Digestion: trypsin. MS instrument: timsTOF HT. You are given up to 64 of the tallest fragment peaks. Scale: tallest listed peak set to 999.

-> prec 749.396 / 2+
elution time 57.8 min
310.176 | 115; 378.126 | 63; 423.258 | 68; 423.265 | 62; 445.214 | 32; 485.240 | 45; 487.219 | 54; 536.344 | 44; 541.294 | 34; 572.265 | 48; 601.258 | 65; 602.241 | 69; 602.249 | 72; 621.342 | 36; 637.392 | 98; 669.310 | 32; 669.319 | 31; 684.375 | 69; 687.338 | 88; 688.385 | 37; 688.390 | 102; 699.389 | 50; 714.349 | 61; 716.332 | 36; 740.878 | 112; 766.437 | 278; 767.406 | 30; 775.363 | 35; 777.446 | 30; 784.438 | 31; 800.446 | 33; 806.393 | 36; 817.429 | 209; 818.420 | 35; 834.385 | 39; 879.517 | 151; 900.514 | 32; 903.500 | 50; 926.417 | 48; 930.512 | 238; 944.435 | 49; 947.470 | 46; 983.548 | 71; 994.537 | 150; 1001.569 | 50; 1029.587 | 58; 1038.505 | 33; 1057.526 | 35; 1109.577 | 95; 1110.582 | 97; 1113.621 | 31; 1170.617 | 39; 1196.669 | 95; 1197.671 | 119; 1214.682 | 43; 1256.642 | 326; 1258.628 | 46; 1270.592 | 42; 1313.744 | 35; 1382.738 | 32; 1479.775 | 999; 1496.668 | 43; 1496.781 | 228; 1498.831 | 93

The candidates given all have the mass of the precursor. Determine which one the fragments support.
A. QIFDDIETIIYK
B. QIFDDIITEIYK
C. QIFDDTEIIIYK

A fits best. b and y ions matched to peaks: 9 for A, 7 for B and 7 for C.

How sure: near certain
Labelled peaks: y2 at 310.176, y3 at 423.258, y4 at 536.344, y5 at 637.392, y6 at 766.437, y7 at 879.517, y8 at 994.537, y9 at 1109.577, y10 at 1256.642, b4-NH3 at 487.219, b5-H2O at 601.258, b5-NH3 at 602.249, b6-H2O at 714.349, b8-H2O at 944.435, b9-H2O at 1057.526, b10-H2O at 1170.617, precursor-NH3(2+) at 740.878, y9 isotope at 1110.582
Likely also present: NVVVEKPFTVTVLEAEELVK, 3+, precursor 748.43. Ions: y6 at 688.390, y7 at 817.429, y8 at 930.512, y9 at 1029.587, b11 at 1214.682, b12 at 1313.744